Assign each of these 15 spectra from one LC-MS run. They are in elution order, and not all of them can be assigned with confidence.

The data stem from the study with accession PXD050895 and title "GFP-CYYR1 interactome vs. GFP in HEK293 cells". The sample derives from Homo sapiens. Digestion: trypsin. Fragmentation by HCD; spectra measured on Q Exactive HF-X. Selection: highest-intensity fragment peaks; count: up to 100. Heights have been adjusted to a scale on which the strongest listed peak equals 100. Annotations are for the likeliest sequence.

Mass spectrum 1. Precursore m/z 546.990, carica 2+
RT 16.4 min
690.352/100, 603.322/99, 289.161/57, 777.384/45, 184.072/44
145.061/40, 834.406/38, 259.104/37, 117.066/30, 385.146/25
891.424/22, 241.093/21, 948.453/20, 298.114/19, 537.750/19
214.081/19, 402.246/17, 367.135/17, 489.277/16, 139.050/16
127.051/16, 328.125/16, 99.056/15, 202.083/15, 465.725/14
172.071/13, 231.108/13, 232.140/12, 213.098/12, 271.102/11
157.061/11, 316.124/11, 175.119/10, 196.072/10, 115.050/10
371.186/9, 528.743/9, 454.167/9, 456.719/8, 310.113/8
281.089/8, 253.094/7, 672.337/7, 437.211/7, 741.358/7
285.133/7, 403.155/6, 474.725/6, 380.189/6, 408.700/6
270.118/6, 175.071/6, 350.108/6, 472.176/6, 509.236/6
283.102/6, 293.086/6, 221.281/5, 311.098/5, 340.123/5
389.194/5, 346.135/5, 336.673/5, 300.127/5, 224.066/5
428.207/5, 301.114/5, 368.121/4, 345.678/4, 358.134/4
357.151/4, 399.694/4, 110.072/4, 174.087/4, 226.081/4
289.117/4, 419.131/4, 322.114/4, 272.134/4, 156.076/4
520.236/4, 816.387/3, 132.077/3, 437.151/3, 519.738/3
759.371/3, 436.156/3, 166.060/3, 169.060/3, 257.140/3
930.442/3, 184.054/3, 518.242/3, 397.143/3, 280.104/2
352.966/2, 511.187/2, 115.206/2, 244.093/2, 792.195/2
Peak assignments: none made
Best candidate: no peptide assigned

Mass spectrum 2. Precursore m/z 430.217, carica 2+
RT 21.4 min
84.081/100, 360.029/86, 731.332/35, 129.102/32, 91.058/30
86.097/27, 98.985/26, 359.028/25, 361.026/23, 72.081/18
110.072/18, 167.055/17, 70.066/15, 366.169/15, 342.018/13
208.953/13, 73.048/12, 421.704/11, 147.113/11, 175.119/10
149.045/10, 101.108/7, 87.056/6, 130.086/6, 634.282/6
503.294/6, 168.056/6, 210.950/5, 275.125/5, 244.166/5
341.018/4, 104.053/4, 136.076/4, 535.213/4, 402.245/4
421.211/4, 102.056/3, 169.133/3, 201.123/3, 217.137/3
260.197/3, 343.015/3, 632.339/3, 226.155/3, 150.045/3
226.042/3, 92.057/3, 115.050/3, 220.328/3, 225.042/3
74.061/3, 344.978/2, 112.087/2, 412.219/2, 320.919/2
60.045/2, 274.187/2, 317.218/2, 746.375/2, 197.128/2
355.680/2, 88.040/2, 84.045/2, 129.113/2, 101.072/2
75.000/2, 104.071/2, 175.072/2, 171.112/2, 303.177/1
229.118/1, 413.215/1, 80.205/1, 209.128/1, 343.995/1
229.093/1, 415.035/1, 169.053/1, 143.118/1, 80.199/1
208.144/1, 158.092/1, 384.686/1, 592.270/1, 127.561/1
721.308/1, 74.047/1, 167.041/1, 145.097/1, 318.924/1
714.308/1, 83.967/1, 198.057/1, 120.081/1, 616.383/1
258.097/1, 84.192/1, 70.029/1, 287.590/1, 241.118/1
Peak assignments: none made
Best candidate: unknown

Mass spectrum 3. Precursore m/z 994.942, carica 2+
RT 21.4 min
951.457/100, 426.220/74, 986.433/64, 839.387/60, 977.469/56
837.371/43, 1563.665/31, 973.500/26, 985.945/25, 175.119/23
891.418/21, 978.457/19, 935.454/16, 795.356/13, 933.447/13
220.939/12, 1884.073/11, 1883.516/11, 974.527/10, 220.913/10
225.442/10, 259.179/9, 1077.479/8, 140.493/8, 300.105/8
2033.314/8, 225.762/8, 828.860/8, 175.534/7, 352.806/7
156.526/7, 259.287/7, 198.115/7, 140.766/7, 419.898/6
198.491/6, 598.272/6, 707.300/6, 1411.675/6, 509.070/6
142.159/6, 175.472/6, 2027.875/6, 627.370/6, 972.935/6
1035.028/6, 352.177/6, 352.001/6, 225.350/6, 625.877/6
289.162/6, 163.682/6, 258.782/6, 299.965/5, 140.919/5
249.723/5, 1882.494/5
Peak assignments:
- y1 +R, 175.119
- y2 +N, 289.162
- y3 +H, 426.220
- y5 +GD, 598.272
- y14²⁺, 837.371
- b6, 707.300
- b14, 1563.665
- y9-NH3, 1077.479
- y14-NH3²⁺, 828.860
- precursor-H2O²⁺, 985.945
- precursor-NH3²⁺, 986.433
Best candidate: SLDNNYSTPNERGDHNR - good

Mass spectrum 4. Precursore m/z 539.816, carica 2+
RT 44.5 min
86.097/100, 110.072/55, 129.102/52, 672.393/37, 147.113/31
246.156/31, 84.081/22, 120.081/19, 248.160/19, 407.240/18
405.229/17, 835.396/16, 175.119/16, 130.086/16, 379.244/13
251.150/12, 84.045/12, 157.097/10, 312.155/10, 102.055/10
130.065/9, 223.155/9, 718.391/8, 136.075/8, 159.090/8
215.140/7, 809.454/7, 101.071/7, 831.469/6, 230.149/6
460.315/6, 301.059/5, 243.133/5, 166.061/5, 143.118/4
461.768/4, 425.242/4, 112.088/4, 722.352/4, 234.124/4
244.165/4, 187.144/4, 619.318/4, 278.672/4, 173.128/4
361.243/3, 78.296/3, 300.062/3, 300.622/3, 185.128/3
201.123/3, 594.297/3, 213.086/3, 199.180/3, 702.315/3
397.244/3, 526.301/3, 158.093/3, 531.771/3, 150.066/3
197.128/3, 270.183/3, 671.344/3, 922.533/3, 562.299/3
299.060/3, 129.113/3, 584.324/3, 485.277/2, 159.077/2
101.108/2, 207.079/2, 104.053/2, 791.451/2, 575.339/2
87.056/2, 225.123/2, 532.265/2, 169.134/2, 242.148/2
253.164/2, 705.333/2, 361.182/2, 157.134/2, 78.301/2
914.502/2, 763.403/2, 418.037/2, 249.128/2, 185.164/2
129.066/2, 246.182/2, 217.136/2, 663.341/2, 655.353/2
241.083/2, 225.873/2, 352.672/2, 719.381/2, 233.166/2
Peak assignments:
- y1 +K, 147.113
- y2 +T, 248.160
- y3 +I, 361.243
- y7, 809.454
- y7²⁺, 405.229
- b6, 718.391
- b7 +I, 831.469
- y1-H2O, 129.102
- y1-NH3, 130.086
- y2-H2O, 230.149
- b2-NH3, 253.164
- b7-H2O²⁺, 407.240
- b8-H2O, 914.502
- imm K-NH3, 84.081
- imm L/I, 86.097
- imm K, 101.108
- imm R-NH3, 112.088
- imm F, 120.081
- imm R, 129.113
Best candidate: IRVDFSITK - speculative

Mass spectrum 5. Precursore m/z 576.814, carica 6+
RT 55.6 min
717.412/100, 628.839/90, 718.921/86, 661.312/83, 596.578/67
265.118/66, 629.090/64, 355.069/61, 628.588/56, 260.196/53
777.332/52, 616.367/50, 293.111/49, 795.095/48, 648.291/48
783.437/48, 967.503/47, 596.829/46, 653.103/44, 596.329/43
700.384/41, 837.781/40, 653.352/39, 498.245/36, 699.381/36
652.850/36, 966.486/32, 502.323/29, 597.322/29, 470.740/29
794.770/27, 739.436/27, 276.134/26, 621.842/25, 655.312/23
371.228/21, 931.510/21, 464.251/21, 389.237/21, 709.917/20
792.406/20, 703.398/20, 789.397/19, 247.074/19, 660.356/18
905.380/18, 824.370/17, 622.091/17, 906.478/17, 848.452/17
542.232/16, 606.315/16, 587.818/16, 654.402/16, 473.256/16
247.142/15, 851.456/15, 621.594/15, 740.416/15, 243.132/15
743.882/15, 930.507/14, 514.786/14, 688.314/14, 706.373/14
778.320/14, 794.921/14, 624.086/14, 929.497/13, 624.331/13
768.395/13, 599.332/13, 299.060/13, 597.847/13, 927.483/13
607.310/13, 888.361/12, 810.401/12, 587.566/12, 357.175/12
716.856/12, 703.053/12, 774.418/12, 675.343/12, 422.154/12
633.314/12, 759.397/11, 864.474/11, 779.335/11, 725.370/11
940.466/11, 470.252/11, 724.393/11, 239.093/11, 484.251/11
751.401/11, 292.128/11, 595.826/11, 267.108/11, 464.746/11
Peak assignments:
- y2 +LK, 260.196
- y3 +E, 389.237
- y4 +L, 502.323
- y5 +N, 616.367
- y6 +T, 717.412
- y7 +M, 848.452
- y8²⁺ +P, 473.256
- b2 +FQ, 276.134
- b4 +EH, 542.232
- b5 +I, 655.312
- b6 +I, 768.395
- b8 +QA, 967.503
- b8²⁺, 484.251
- b10²⁺ +PK, 596.829
- b13²⁺ +PVE, 759.397
- b14²⁺ +A, 794.921
- b15²⁺ +I, 851.456
- b21³⁺, 794.770
- b22³⁺ +E, 837.781
- y3-H2O, 371.228
- y5-NH3, 599.332
- y6-NH3, 700.384
- y8-H2O, 927.483
- y8-H2O²⁺, 464.251
- y8-NH3²⁺, 464.746
- b10-H2O²⁺, 587.818
- int(NLE), 357.175
Best candidate: FQEHIIQAPKPVEAIKRPSPDEPMTNLELK - firm

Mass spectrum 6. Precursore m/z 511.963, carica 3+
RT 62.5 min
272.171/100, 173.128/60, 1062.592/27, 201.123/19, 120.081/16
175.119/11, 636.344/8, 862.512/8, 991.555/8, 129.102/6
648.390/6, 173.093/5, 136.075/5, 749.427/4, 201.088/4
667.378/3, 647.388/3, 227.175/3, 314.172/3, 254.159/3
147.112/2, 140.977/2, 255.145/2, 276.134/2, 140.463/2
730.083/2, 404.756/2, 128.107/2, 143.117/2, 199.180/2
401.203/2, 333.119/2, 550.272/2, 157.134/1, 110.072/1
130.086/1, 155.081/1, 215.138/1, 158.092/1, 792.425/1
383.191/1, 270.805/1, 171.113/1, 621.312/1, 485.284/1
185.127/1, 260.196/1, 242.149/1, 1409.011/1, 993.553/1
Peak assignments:
- y1 +R, 175.119
- y2 +P, 272.171
- y12²⁺, 667.378
- b2 +SL, 201.123
- b4 +AE, 401.203
- y1-NH3, 158.092
- y2-H2O, 254.159
- y2-NH3, 255.145
- y6-H2O, 636.344
- b4-H2O, 383.191
- b8-H2O, 862.512
- a2, 173.128
- int(AV-CO), 143.117
- int(LA-CO), 157.134
- int(AV), 171.113
- int(AE-CO), 173.093
- int(LA), 185.127
- int(LL-CO), 199.180
- int(AE), 201.088
- int(LL), 227.175
- int(LAE), 314.172
Best candidate: SLAELLPRPAVDPR - fair

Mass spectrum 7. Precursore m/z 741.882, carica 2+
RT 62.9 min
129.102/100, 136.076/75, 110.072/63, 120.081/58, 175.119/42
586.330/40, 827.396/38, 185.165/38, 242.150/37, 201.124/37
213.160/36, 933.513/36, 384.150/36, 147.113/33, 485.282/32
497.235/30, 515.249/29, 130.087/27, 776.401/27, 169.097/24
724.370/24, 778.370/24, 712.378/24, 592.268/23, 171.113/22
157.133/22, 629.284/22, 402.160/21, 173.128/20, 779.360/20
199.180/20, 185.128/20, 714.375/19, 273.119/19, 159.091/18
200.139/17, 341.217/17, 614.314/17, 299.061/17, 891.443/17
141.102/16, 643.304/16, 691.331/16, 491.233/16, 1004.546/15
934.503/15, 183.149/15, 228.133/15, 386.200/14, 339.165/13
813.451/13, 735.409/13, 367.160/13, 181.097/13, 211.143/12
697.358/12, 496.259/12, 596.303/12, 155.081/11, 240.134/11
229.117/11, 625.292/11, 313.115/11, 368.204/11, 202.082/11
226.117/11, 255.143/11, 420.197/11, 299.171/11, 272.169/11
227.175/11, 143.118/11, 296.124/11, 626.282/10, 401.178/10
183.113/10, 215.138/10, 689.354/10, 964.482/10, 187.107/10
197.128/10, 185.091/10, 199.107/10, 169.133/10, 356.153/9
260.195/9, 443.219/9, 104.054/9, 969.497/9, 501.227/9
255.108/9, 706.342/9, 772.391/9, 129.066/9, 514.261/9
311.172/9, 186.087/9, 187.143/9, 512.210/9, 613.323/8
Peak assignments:
- y1 +K, 147.113
- y6, 772.391
- b2 +QG, 186.087
- b3 +S, 273.119
- b4 +I, 386.200
- b5 +D, 501.227
- b6 +L, 614.314
- y1-H2O, 129.102
- y1-NH3, 130.087
- b3-H2O, 255.108
- b6-H2O, 596.303
- b9-H2O, 891.443
- imm Y, 136.076
Best candidate: QGSIDLPTPYTYK - tentative

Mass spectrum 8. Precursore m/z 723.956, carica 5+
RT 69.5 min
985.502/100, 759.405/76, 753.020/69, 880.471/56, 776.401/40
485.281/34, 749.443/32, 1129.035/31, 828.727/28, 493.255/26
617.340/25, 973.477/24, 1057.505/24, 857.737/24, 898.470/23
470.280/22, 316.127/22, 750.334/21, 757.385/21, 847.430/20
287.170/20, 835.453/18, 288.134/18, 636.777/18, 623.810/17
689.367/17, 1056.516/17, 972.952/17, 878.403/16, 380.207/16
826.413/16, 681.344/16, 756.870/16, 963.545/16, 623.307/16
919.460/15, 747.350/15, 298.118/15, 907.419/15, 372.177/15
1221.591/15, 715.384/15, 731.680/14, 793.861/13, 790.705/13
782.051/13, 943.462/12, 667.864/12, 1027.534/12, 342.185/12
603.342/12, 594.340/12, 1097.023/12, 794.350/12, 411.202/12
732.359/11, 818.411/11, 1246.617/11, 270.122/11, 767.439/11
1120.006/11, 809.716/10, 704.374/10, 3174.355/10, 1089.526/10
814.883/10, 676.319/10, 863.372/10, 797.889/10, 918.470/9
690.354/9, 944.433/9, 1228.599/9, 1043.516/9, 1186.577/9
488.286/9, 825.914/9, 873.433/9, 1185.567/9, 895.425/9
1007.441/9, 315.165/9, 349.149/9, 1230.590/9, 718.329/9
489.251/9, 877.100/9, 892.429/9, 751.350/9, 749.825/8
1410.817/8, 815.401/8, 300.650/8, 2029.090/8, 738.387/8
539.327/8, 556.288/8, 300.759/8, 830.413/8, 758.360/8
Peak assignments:
- y7, 759.405
- y7²⁺, 380.207
- y9 +PE, 985.502
- y9²⁺, 493.255
- y11 +EA, 1185.567
- y14²⁺ +ISK, 757.385
- y21²⁺, 1129.035
- y21³⁺, 753.020
- y22³⁺ +I, 790.705
- y23³⁺ +G, 809.716
- y24³⁺ +G, 828.727
- y25³⁺ +S, 857.737
- b2 +EW, 316.127
- b6, 767.439
- b7 +M, 898.470
- b11, 1246.617
- b11²⁺, 623.810
- b15²⁺, 825.914
- y21-CH4SO²⁺, 1097.023
- y21-H2O²⁺, 1120.006
- b2-H2O, 298.118
- b3-H2O, 411.202
- b6-H2O, 749.443
- b7-H2O, 880.471
- b8-H2O, 1027.534
- b11-H2O, 1228.599
- a2, 288.134
- int(SGGI), 315.165
- int(PIM), 342.185
- int(FSGG), 349.149
- int(KPIM), 470.280
- int(PIMF), 489.251
- b15²⁺ isotope, 826.413
- y11 isotope, 1186.577
Best candidate: EWIKPIMFSGGIGSM(ox)EADHISKEAPEPGMEVVK - good

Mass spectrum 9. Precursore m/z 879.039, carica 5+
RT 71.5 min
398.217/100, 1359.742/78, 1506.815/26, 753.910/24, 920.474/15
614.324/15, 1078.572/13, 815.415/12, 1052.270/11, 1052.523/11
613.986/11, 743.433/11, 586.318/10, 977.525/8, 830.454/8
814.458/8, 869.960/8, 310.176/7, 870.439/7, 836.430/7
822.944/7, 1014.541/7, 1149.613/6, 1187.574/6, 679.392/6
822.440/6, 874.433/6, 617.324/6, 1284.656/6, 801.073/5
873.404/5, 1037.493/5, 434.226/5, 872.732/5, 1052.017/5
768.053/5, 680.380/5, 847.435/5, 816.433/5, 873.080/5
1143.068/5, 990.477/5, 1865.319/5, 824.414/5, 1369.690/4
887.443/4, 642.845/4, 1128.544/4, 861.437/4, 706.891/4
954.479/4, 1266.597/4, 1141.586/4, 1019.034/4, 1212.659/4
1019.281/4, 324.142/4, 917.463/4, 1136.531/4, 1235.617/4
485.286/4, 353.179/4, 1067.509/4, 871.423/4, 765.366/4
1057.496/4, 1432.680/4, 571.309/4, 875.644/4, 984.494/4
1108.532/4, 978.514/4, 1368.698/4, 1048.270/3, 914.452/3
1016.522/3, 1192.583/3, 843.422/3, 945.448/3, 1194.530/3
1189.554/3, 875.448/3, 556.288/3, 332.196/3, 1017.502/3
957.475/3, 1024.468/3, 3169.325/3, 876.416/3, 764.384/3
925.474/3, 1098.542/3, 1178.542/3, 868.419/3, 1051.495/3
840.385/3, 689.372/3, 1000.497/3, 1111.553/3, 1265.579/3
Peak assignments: none made
Best candidate: no reliable match
A peptide near this m/z would explain some peaks: IHFPLATYAPVISAEK (2+), giving b3 398.217, y4 434.226, b6 679.392, y7 743.433, y9 977.525, b9 1014.541, y10 1078.572, y11 1149.613, y14 1506.815

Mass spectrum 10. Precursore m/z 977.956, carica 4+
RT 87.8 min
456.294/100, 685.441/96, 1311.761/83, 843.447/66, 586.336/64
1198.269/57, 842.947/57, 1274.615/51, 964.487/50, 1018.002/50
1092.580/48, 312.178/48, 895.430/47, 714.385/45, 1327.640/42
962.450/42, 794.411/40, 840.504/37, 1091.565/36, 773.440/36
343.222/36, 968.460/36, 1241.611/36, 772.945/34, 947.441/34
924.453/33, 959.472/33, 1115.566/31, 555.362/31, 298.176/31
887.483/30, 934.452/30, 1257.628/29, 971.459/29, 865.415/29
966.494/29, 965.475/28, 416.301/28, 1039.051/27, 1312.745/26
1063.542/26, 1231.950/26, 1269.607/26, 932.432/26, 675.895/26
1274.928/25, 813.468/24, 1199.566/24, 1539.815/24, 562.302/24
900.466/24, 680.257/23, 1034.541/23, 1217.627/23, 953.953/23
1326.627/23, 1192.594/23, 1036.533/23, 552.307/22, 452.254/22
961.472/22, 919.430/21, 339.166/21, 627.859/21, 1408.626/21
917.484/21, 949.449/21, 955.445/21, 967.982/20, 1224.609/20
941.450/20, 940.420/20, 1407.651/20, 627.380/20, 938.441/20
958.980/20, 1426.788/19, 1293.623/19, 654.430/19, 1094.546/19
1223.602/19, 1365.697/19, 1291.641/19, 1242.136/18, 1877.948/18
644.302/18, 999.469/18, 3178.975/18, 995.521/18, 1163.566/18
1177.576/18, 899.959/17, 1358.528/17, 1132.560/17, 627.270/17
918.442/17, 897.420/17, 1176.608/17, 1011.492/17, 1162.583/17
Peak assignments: none made
Best candidate: not identified
A peptide near this m/z would explain some peaks: SSQLNNPQFVWVVPALR (2+), giving y4 456.294, y5 555.362, b6 644.302, y6 654.430, y7 840.504, y11 1311.761

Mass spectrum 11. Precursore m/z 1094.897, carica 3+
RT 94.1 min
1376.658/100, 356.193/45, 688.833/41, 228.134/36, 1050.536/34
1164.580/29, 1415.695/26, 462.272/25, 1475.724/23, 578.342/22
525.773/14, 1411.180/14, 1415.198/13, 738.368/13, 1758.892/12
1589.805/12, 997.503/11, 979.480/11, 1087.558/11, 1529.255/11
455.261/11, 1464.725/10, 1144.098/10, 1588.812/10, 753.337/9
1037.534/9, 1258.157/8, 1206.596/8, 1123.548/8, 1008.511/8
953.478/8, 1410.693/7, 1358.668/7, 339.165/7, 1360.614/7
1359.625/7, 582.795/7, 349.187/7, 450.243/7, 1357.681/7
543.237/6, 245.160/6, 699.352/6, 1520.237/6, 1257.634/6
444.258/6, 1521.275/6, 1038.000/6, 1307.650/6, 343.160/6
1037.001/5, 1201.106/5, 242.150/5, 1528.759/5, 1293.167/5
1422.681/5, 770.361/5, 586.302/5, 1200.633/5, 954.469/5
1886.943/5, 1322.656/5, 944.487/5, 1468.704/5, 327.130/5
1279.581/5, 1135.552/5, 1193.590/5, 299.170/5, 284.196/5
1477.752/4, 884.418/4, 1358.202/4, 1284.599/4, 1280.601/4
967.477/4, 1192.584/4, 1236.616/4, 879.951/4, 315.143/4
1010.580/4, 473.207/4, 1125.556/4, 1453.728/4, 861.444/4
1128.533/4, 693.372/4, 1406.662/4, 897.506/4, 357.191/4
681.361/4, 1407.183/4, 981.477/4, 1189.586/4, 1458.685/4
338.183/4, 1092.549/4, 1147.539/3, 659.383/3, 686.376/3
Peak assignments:
- y4, 450.243
- y5 +K, 578.342
- b2 +NI, 228.134
- b3 +Q, 356.193
- b4 +V, 455.261
- b7 +DEA, 770.361
- b8 +N, 884.418
- b9 +L, 997.503
- y12-H2O, 1357.681
- y12-NH3, 1358.668
- b3-H2O, 338.183
- b3-NH3, 339.165
- b7-NH3, 753.337
- b9-H2O, 979.480
- b10-H2O, 1092.549
- int(GLI), 284.196
- int(ANL), 299.170
- int(PDN), 327.130
- int(QVD), 343.160
Best candidate: NIQVDEANLLTWQGLIVPDNPPYNKGAFR - good

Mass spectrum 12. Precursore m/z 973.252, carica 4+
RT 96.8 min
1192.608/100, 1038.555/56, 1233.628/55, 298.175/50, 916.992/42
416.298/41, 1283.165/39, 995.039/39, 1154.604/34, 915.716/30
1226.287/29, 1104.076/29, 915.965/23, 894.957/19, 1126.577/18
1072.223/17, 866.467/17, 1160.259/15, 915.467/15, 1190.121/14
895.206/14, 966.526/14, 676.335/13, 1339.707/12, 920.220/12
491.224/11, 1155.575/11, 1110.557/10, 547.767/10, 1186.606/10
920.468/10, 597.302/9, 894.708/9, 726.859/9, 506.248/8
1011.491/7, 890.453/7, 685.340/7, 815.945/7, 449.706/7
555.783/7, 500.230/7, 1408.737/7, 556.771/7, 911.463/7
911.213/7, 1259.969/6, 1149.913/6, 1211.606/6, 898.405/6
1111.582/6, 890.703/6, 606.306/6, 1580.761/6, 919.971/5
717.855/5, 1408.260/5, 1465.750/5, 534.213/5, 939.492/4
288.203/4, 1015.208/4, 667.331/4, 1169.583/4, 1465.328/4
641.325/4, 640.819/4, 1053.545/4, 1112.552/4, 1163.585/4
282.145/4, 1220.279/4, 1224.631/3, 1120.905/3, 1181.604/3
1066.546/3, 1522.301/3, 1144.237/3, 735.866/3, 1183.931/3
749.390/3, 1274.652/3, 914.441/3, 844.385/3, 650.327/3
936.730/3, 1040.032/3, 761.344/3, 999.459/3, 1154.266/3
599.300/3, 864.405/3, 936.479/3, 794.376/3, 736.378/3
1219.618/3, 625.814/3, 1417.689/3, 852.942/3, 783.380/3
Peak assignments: none made
Best candidate: unassigned

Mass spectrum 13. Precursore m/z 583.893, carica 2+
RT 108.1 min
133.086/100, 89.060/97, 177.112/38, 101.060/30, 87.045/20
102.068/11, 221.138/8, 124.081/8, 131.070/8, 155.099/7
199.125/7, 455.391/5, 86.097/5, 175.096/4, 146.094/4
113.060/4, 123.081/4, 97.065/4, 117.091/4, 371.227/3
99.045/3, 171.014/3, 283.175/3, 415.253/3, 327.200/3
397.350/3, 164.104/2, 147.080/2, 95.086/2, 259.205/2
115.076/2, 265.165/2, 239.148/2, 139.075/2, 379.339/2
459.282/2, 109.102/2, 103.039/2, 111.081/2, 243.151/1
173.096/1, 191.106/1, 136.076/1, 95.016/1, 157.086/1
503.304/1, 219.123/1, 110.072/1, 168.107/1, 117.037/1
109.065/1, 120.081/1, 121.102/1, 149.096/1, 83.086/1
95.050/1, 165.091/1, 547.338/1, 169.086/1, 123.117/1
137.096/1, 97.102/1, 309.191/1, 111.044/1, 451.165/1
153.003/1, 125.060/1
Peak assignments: none made
Best candidate: none found

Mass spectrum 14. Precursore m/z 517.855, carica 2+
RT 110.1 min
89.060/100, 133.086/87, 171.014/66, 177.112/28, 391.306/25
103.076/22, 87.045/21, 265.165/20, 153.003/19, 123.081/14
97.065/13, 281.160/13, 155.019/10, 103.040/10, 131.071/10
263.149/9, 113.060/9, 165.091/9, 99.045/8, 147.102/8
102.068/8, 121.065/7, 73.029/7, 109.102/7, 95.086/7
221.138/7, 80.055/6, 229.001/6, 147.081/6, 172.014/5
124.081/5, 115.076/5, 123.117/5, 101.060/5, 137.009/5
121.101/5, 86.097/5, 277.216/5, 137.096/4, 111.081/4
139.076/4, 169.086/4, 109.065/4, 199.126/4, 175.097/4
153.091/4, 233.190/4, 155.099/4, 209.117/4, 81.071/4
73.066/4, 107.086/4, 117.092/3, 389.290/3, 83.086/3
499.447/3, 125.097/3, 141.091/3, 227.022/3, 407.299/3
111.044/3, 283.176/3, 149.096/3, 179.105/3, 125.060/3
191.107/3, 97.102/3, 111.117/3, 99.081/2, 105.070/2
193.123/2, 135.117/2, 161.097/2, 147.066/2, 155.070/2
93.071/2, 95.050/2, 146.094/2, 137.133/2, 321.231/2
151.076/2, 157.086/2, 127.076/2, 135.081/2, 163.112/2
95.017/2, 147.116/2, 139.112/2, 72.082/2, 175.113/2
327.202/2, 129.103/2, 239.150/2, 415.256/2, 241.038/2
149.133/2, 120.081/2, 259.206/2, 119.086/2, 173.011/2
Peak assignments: none made
Best candidate: unidentified

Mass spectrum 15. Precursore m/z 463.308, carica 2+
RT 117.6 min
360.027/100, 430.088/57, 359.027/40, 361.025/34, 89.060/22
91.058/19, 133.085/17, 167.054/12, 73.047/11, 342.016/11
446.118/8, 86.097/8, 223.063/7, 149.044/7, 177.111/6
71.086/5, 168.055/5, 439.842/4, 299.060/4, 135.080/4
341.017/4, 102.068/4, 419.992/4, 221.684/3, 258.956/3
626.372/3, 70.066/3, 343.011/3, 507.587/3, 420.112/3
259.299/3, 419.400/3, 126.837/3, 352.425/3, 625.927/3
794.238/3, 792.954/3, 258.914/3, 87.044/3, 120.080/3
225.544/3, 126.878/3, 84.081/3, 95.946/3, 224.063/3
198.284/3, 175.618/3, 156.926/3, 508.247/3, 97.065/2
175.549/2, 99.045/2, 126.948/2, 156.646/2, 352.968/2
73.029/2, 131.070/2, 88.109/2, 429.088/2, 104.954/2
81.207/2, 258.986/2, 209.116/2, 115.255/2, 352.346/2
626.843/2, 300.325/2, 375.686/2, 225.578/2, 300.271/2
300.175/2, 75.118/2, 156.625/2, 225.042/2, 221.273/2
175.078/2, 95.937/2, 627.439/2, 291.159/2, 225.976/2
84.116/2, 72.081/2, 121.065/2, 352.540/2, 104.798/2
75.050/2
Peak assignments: none made
Best candidate: no reliable match